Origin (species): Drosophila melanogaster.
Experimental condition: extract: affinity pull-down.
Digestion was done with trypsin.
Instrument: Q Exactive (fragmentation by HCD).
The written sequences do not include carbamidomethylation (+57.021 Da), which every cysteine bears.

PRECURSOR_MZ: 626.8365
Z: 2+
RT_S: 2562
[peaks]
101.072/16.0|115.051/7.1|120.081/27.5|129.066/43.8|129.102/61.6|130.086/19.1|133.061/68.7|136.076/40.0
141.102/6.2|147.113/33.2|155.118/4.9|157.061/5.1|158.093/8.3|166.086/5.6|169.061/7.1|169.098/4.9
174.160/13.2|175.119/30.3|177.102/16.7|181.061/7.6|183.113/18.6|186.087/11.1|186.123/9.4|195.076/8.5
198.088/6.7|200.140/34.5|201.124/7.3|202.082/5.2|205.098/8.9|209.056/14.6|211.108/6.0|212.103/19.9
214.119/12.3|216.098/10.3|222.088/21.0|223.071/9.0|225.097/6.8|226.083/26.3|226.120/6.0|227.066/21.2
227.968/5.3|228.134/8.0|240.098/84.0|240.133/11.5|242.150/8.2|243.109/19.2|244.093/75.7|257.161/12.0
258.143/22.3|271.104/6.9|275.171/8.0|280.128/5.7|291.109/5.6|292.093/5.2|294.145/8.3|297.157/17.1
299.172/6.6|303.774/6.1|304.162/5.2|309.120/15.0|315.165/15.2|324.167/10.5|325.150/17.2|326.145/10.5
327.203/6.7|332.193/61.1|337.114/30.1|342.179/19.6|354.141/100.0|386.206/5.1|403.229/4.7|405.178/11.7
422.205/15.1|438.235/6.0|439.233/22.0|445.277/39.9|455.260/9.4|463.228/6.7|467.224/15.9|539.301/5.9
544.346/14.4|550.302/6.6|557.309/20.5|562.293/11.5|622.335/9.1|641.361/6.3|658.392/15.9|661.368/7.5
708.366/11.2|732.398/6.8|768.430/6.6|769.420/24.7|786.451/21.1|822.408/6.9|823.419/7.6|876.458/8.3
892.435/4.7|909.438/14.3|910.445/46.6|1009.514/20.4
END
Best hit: (-17.03)-QQNIQNVLGQK 99%
Molecular formula: C53H89N17O18; Theoretical neutral mass: 1251.6571 Da; Bonds covered: 9 of 10; Protein: Fat-body protein 1 (Fbp1, Q04691); Neutral mass: 1251.658 Da
Interpreted peaks: 147.113 y1 +K, 275.171 y2 +Q, 332.193 y3 +G, 445.277 y4 +L, 544.346 y5 +V, 658.392 y6 +N, 786.451 y7 +Q, 240.098 b2 +(-17.03)-QQ, 354.141 b3 +N, 467.224 b4 +I, 129.102 y1-H2O, 130.086 y1-NH3, 257.161 y2-H2O, 258.143 y2-NH3, 315.165 y3-NH3, 641.361 y6-NH3, 769.420 y7-NH3, 222.088 b2-H2O, 223.071 b2-NH3, 337.114 b3-NH3, 212.103 a2, 326.145 a3, 439.233 a4, 299.172 LGQ internal, 327.203 NVL internal, 342.179 QNV internal, 455.260 IQNV internal, 101.072 imm. Q
Probable second peptide in the scan: DQVSNSAFVER (2+, m/z 626.30): 175.119 y1, 244.093 b2, 304.162 y2, 403.229 y3, 550.302 y4, 708.366 y6, 822.408 y7, 909.438 y8